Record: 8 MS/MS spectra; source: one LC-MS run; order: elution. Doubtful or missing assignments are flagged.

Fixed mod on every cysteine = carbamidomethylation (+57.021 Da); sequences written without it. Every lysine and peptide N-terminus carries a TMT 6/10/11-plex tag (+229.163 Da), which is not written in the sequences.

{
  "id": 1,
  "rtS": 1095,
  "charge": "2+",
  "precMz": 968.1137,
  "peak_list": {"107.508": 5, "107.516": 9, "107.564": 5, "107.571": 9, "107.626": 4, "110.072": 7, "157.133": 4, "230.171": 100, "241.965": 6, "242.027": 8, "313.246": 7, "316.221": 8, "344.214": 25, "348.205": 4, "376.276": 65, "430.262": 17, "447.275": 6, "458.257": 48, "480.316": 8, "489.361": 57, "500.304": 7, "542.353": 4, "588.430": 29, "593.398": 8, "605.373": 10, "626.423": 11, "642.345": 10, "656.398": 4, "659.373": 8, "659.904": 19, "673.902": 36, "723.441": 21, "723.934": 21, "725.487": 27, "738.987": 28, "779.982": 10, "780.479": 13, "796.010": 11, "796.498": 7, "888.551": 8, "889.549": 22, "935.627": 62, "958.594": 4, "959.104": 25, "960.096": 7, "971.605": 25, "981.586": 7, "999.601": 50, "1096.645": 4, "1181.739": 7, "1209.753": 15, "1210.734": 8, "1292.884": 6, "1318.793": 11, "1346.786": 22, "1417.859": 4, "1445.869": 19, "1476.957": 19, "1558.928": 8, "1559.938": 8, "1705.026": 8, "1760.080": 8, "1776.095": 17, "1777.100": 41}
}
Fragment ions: 376.276 y1 +K, 489.361 y2 +I, 588.430 y3 +V, 725.487 y4 +H, 935.627 y6 +PL, 1292.884 y7 +K, 1476.957 y9 +PS, 738.987 y9^2, 796.010 y10^2 +N, 344.214 b1 +N, 458.257 b2 +N, 642.345 b4 +PS, 999.601 b5 +K, 500.304 b5^2, 1096.645 b6 +P, 605.373 b7^2 +L, 1346.786 b8 +H, 673.902 b8^2, 1445.869 b9 +V, 723.441 b9^2, 779.982 b10^2 +I, 981.586 b5-H2O, 316.221 a1, 430.262 a2, 971.605 a5, 1318.793 a8, 959.104 precursor-NH3^2, 348.205 internal PLH, 447.275 internal PLHV, 542.353 internal PSK, 656.398 internal NPSK, 889.549 internal PSKPLH, 110.072 immonium H, 230.171 whole tag, 780.479 b10^2 iso1
Rank 1: NNPSKPLHVIK at M+1
How sure: 0.99
Formula: C80[13C]12H155N20[15N]3O21
Calculated mass: 1933.2082 Da
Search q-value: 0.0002
Measured neutral mass: 1934.213 Da (M+1 peak)
Stretches of unproven order: P3-S4

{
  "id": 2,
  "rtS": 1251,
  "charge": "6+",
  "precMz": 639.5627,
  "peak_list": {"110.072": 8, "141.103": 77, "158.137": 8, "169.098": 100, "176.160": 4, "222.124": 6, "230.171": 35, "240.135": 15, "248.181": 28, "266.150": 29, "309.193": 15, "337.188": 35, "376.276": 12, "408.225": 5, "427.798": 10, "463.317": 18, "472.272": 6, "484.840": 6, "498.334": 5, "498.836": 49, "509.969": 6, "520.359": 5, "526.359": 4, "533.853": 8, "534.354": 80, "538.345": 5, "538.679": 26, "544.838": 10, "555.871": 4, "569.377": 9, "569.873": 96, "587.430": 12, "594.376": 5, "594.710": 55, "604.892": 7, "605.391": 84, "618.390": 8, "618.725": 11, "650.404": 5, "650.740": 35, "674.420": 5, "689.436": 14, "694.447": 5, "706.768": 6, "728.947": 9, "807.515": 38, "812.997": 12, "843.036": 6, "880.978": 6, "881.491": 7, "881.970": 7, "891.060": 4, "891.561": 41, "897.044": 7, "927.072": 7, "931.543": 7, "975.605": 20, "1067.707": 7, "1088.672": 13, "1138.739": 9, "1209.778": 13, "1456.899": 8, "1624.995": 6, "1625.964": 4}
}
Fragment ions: 376.276 y1 +K, 1088.672 y5, 544.838 y5^2, 807.515 y8^2 +PAK, 538.679 y8^3, 843.036 y9^2 +A, 891.561 y10^2 +P, 594.710 y10^3, 927.072 y11^2 +A, 618.390 y11^3, 975.605 y12^2 +P, 650.740 y12^3, 674.420 y13^3 +A, 706.768 y14^3 +P, 587.430 b1 +K, 427.798 b4^2 +PVA, 463.317 b5^2 +A, 498.836 b6^2 +A, 1067.707 b7 +A, 534.354 b7^2, 1138.739 b8 +A, 569.873 b8^2, 1209.778 b9 +A, 605.391 b9^2, 689.436 b11^2 +PA, 1456.899 b12-H2O, 1624.995 b14-H2O, 812.997 b14-H2O^2, 897.044 b16-H2O^2, 141.103 internal AP-CO, 169.098 internal AP, 240.135 internal AAP, 266.150 internal PAP, 337.188 internal APAP, 526.359 internal PAK, 694.447 internal PAPAK, 230.171 whole tag, 618.725 y11^3 iso1
Rank 1: KPVAAAAAAPAPAPAPAPAPAPAKPKEEK at M+1
How sure: 0.99
Formula: C163[13C]20H301N38[15N]5O44
Calculated mass: 3830.3160 Da
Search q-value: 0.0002
Measured neutral mass: 3831.333 Da (M+1 peak)
Stretches of unproven order: P2-A4, P10-A11, P12-A15, P22-K24, P25-E28

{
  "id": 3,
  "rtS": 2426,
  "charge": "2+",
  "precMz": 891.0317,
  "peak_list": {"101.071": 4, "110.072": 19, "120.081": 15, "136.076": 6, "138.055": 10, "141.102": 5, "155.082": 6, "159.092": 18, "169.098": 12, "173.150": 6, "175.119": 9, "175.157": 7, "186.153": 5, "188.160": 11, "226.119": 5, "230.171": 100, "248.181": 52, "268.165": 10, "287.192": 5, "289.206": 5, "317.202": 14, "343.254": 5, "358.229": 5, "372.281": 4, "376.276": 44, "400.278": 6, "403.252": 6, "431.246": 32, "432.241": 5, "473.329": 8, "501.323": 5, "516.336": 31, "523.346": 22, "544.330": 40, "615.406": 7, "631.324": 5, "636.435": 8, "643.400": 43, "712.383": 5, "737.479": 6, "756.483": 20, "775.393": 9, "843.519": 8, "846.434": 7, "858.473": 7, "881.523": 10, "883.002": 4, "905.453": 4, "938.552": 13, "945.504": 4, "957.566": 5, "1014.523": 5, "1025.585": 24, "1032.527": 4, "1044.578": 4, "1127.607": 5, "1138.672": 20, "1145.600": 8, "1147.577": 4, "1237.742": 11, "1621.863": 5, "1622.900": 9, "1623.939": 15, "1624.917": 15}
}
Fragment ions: 376.276 y1 +K, 523.346 y2 +F, 636.435 y3 +L, 737.479 y4 +T, 881.523 y6 +GS, 938.552 y7 +G, 1025.585 y8 +S, 1138.672 y9 +L, 1237.742 y10 +V, 317.202 b1 +S, 431.246 b2 +N, 544.330 b3 +I, 643.400 b4 +V, 756.483 b5 +L, 843.519 b6 +S, 957.566 b8 +GG, 289.206 a1, 403.252 a2, 516.336 a3, 615.406 a4, 120.081 immonium F, 230.171 whole tag
Rank 1: SNIVLSGGSTLFK
How sure: 0.99
Formula: C75[13C]8H139N17[15N]2O23
Calculated mass: 1780.0500 Da
Mass error: -0.7 ppm
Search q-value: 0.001
Measured neutral mass: 1780.049 Da
Stretches of unproven order: none

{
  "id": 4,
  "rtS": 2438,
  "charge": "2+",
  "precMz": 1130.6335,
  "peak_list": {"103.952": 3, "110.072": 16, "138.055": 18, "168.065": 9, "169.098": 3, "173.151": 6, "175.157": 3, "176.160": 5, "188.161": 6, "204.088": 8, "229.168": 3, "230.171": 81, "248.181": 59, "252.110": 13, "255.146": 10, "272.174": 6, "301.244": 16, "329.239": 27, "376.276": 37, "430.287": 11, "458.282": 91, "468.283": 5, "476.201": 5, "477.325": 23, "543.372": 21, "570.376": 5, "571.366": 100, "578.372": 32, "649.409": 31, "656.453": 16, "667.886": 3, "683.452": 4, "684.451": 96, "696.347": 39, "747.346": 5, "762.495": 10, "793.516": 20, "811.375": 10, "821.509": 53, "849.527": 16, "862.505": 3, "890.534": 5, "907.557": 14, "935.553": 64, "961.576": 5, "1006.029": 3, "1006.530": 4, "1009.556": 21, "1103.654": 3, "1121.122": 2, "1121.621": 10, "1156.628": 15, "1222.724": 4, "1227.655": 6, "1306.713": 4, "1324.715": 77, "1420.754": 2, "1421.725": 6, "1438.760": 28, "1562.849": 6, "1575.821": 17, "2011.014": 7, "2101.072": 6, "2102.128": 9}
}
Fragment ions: 376.276 y1 +K, 477.325 y2 +T, 578.372 y3 +T, 649.409 y4 +A, 762.495 y5 +L, 849.527 y6 +S, 1009.556 y7 +C, 1156.628 y8 +F, 1227.655 y9 +A, 1324.715 y10 +P, 1438.760 y11 +N, 1575.821 y12 +H, 329.239 b1 +V, 458.282 b2 +E, 571.366 b3 +L, 684.451 b4 +L, 821.509 b5 +H, 935.553 b6 +N, 1306.713 y10-H2O, 1420.754 y11-H2O, 1421.725 y11-NH3, 301.244 a1, 430.287 a2, 543.372 a3, 656.453 a4, 793.516 a5, 907.557 a6, 1121.122 precursor-H2O^2, 1121.621 precursor-NH3^2, 169.098 internal PA, 252.110 internal HN, 110.072 immonium H, 230.171 whole tag
Rank 1: VELLHNPAFCSLATTK at M+1
How sure: 0.99
Formula: C96[13C]8H169N23[15N]2O28S
Calculated mass: 2258.2499 Da
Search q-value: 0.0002
Measured neutral mass: 2259.252 Da (M+1 peak)
Stretches of unproven order: none

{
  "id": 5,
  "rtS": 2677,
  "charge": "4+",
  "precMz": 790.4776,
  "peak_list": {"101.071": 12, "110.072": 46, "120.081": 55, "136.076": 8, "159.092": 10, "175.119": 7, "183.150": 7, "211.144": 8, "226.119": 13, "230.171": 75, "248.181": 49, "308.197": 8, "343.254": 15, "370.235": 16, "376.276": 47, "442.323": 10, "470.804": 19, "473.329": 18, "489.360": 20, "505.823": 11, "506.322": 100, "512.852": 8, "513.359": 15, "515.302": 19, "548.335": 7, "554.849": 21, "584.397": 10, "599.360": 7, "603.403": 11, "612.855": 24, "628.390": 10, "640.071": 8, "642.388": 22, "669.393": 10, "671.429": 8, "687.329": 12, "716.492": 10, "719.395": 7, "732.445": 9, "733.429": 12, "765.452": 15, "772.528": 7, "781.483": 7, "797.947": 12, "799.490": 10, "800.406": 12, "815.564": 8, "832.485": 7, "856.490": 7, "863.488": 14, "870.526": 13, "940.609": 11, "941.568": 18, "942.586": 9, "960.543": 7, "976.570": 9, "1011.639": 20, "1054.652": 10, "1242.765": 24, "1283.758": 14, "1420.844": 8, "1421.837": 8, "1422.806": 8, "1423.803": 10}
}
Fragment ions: 376.276 y1 +K, 489.360 y2 +L, 603.403 y3 +N, 732.445 y4 +E, 863.488 y5 +M, 976.570 y6 +I, 1283.758 y9 +PPL, 642.388 y9^2, 940.609 b6, 470.804 b6^2, 1011.639 b7 +A, 506.322 b7^2, 554.849 b8^2 +P, 669.393 y10-NH3^2, 226.119 internal GAP, 308.197 internal PPL, 599.360 internal PPPPPL, 230.171 whole tag
Rank 1: KGGAPAAPPPPPPPLAPPLIMENLK at M+1
How sure: 0.90
Formula: C140[13C]12H248N31[15N]3O35S
Calculated mass: 3156.8706 Da
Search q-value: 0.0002
Measured neutral mass: 3157.881 Da (M+1 peak)
Stretches of unproven order: K1-A6, P9-A16, P17-L19

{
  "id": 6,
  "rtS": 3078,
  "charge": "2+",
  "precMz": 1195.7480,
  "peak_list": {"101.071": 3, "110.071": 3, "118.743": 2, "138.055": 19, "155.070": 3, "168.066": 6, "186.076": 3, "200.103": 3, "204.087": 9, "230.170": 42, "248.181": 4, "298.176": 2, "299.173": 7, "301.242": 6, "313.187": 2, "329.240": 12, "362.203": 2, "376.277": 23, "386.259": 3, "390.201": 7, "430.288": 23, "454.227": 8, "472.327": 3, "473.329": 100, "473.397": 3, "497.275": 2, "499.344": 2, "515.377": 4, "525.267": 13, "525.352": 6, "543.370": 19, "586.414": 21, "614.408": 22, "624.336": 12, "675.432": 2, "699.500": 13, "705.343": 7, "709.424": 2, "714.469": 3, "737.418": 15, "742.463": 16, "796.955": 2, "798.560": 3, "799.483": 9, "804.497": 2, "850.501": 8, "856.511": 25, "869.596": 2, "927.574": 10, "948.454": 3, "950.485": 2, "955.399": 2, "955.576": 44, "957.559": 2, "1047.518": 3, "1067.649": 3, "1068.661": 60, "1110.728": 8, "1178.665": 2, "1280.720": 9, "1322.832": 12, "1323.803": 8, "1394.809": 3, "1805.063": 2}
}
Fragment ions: 376.277 y1 +K, 473.329 y2 +P, 586.414 y3 +L, 699.500 y4 +L, 798.560 y5 +V, 869.596 y6 +A, 1110.728 y8 +IQ, 1322.832 y10 +PN(+0.98), 329.240 b1 +V, 430.288 b2 +T, 543.370 b3 +I, 614.408 b4 +A, 742.463 b5 +Q, 799.483 b6 +G, 856.511 b7 +G, 955.576 b8 +V, 1068.661 b9 +L, 1280.720 b11 +PN(+0.98), 1805.063 b16, 525.352 b3-H2O, 301.242 a1, 515.377 a3, 714.469 a5, 200.103 internal AQ, 299.173 internal QAV, 313.187 internal IAQ, 454.227 internal PN(+0.98)IQ, 525.267 internal PN(+0.98)IQA, 624.336 internal PN(+0.98)IQAV, 101.071 immonium Q, 230.170 whole tag
Rank 1: VTIAQGGVLPN(+0.98)IQAVLLPK
How sure: 0.98
Formula: C105[13C]8H194N24[15N]2O29
Calculated mass: 2389.4714 Da
Mass error: +4.2 ppm
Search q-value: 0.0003
Measured neutral mass: 2389.481 Da
Stretches of unproven order: P10-N11, I12-Q13

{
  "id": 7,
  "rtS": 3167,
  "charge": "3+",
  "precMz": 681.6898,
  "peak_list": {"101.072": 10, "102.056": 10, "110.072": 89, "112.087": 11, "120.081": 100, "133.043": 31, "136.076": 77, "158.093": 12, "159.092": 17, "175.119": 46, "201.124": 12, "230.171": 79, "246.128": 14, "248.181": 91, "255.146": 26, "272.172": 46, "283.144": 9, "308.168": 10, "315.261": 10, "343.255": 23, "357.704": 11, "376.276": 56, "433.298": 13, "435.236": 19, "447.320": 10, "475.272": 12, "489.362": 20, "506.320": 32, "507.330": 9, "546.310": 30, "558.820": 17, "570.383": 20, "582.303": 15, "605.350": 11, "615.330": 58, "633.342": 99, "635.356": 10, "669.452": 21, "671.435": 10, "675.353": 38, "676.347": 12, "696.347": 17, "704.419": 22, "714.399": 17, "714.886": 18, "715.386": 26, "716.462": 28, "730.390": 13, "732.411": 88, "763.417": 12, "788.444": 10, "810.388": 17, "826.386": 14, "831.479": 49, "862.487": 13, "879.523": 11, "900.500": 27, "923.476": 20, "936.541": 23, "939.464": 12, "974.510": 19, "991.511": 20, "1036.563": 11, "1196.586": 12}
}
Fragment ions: no ion series assigned
Rank 1: no reliable match
Measured neutral mass: 2042.048 Da

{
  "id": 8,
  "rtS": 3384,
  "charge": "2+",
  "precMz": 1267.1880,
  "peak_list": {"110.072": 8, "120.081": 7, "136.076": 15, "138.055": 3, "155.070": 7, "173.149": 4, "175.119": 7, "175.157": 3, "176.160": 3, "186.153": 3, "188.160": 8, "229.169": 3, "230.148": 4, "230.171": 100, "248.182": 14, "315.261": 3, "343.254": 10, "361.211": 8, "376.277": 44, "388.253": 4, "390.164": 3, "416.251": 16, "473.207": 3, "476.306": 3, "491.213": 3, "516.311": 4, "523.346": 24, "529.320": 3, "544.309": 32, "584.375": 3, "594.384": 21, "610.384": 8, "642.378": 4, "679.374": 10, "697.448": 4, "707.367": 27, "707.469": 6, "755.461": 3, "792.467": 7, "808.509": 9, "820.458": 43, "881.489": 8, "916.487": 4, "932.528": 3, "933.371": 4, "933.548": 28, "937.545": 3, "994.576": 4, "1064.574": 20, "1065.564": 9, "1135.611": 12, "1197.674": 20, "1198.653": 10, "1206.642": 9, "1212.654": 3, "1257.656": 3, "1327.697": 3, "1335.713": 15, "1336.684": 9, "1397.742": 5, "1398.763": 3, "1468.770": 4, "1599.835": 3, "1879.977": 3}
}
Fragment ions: 376.277 y1 +K, 523.346 y2 +F, 594.384 y3 +A, 707.469 y4 +I, 808.509 y5 +T, 937.545 y6 +E, 1197.674 y8 +PY, 1397.742 y10 +AE, 1468.770 y11 +A, 1599.835 y12 +M, 416.251 b1 +W, 544.309 b2 +Q, 707.367 b3 +Y, 820.458 b4 +L, 933.548 b5 +L, 1064.574 b6 +M, 1135.611 b7 +A, 1206.642 b8 +A, 1335.713 b9 +E, 388.253 a1, 516.311 a2, 679.374 a3, 792.467 a4, 1257.656 precursor-H2O^2, 390.164 internal EPY, 491.213 internal PYET, 120.081 immonium F, 136.076 immonium Y, 230.171 whole tag
Rank 1: WQYLLMAAEPYETIAFK at M+1
How sure: 0.99
Formula: C116[13C]8H184N22[15N]2O30S
Calculated mass: 2531.3540 Da
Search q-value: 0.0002
Measured neutral mass: 2532.361 Da (M+1 peak)
Stretches of unproven order: P10-Y11

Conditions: Sample source (organism): Homo sapiens. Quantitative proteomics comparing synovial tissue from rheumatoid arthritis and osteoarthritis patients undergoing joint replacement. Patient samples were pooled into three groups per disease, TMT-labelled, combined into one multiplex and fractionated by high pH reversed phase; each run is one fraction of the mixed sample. Sample conditions: run type: fraction series; material: synovial tissue; mixed groups: rheumatoid arthritis pools and osteoarthritis pools; extract: high pH reversed-phase peptide fraction. Protease: trypsin. Instrument: Q Exactive, HCD.